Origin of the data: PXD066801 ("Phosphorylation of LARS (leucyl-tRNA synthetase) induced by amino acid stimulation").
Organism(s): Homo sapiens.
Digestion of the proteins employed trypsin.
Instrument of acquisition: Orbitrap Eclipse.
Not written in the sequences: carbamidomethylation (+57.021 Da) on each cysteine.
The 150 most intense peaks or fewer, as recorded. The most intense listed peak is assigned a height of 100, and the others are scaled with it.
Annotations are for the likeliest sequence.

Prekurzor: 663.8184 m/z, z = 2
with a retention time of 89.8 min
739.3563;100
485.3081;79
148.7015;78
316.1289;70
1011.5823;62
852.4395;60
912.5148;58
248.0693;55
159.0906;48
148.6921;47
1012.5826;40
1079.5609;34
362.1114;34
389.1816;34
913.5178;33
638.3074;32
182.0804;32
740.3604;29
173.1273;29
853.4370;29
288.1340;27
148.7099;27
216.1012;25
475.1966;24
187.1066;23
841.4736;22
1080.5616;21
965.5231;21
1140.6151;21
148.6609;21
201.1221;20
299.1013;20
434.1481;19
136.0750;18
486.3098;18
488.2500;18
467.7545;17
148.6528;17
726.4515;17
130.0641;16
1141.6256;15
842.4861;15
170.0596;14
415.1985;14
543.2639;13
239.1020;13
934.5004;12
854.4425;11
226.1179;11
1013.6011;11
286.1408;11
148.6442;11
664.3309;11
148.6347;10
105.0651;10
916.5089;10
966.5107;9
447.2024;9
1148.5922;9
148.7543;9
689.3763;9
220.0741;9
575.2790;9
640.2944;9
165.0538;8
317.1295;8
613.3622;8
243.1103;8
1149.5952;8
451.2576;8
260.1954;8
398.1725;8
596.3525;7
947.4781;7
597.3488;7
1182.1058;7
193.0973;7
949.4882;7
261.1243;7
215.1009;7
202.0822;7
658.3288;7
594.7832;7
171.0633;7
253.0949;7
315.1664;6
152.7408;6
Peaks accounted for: 220.0741 = a2; 248.0693 = b2; 362.1114 = b3; 447.2024 = a4; 475.1966 = b4; 638.3074 = y5; 739.3563 = y6; 740.3604 = y6 M+1; 852.4395 = y7; 853.4370 = y7 M+1; 854.4425 = y7 M+2; 965.5231 = y8; 1079.5609 = y9; 1080.5616 = y9 M+1
Match: SCNLITGMFQR (prob. 99%)
Mods: only the fixed ones
Precursor mass error: +0.2 ppm
Intensity explained: 26%
Backbone bonds with an ion: 5 of 10
Measured neutral mass: 1325.622 Da